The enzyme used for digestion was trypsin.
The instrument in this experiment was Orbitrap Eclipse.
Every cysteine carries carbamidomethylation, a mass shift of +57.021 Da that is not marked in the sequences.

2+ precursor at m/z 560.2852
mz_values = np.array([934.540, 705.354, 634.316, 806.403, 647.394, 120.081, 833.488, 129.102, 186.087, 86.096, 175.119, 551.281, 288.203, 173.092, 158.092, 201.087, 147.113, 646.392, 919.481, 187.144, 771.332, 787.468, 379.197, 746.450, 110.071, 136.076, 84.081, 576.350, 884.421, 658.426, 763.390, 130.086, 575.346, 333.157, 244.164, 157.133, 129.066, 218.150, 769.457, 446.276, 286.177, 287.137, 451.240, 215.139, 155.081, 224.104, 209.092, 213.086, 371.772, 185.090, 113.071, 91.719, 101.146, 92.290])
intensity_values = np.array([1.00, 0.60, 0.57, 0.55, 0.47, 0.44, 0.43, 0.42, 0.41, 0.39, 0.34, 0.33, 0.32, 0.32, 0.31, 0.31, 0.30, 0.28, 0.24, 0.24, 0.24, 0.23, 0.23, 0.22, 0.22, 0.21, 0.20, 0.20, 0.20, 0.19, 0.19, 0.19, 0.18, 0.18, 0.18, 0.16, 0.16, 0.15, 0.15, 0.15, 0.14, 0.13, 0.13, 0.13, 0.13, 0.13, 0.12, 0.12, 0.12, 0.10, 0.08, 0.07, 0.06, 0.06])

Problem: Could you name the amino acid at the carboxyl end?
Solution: Arginine, i.e. R.

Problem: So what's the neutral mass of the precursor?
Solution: Mass (neutral) 1118.556 Da, computed as (m/z − 1.00728) × 2.

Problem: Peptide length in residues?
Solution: Residue count: 11.

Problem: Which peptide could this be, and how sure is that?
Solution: EALTASSGDLR (0.99)

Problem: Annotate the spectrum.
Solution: y1 at 175.12 | y2 at 288.20 | y6 at 634.32 | y7 at 705.35 | y8 at 806.40 | y9 at 919.48 | b2 at 201.09 | y1-NH3 at 158.09 | y9-H2O^2+ at 451.24 | a2 at 173.09 | a3 at 286.18 | precursor-H2O^2+ at 551.28 | immonium L/I at 86.10

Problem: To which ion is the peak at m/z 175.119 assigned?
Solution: mz=175.119; ion=y1; description=the last residue (R), charge 1+

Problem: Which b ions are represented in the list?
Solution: b2.

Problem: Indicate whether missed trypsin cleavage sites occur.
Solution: Missed cleavages: none.